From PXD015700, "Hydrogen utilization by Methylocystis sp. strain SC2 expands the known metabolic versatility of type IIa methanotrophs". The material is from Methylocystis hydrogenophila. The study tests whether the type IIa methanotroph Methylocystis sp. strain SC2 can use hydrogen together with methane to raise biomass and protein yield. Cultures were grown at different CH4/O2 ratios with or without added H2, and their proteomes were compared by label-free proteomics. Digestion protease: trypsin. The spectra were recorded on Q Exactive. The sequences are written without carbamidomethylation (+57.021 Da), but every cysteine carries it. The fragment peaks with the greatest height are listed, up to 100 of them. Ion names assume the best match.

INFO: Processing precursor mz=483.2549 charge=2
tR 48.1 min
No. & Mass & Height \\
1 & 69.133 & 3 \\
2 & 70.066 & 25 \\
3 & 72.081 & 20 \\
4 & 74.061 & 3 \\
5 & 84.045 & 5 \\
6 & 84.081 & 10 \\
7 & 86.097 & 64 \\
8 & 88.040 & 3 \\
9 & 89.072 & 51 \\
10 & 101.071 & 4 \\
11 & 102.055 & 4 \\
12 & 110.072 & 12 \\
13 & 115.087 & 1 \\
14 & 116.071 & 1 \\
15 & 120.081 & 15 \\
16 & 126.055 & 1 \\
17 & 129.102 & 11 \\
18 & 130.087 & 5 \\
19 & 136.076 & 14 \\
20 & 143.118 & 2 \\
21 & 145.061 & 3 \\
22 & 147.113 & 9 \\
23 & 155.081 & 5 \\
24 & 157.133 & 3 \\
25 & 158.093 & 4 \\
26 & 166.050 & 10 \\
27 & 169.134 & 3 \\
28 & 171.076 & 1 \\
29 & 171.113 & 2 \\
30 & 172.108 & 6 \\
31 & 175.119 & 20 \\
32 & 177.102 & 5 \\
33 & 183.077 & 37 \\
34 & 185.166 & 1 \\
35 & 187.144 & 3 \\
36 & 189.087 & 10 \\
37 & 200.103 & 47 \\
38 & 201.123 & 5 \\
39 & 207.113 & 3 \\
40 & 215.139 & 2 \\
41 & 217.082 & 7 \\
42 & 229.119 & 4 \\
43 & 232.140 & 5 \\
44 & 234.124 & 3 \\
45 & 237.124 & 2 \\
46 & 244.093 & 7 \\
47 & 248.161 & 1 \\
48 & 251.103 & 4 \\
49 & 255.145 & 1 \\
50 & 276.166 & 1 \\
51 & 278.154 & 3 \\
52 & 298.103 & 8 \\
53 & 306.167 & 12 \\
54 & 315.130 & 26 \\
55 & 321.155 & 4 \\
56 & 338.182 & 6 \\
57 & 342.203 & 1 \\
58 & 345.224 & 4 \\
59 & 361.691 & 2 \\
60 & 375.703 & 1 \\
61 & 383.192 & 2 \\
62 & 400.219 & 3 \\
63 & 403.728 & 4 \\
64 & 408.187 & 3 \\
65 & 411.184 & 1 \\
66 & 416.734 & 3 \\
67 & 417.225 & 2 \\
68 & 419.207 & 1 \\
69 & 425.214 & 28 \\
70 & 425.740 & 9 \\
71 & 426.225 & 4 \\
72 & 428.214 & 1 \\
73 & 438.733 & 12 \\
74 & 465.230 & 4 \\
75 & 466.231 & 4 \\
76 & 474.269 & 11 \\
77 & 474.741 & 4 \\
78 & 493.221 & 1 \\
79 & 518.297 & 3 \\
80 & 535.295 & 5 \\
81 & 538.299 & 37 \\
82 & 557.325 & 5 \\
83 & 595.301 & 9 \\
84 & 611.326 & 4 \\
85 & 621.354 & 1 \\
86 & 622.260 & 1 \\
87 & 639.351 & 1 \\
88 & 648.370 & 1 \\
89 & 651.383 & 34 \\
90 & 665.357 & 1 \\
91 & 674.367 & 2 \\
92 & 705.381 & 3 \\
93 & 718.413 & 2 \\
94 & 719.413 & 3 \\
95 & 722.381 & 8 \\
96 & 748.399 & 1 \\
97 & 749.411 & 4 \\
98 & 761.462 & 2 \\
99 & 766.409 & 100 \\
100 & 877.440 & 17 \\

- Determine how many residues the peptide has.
  8 residues.

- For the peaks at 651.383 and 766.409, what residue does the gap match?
  That is a gap of 115.026, so it matches aspartate (D) (residue mass 115.027).

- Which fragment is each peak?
  766.409 = y6, 86.097 = imm. L/I, 200.103 = b2, 183.077 = b2-NH3, 538.299 = y4, 651.383 = y5, 425.214 = y3, 315.130 = b3, 175.119 = y1, 877.440 = y7-NH3, 136.076 = imm. Y, 438.733 = y7-H2O++, 298.103 = b3-NH3, 244.093 = int. QD, 338.182 = y2, 172.108 = a2, 84.045 = imm. Q-NH3, 201.123 = int. LS, 251.103 = int. SY, 158.093 = y1-NH3, 101.071 = imm. Q, 474.741 = precursor-NH3++, 229.119 = int. DL, 321.155 = y2-NH3, 400.219 = a4, 88.040 = imm. D, 408.187 = y3-NH3, 748.399 = y6-H2O, 428.214 = b4, 342.203 = int. DLL, 411.184 = b4-NH3

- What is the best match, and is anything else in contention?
  AQDLLSYR
Chance of being right: 0.99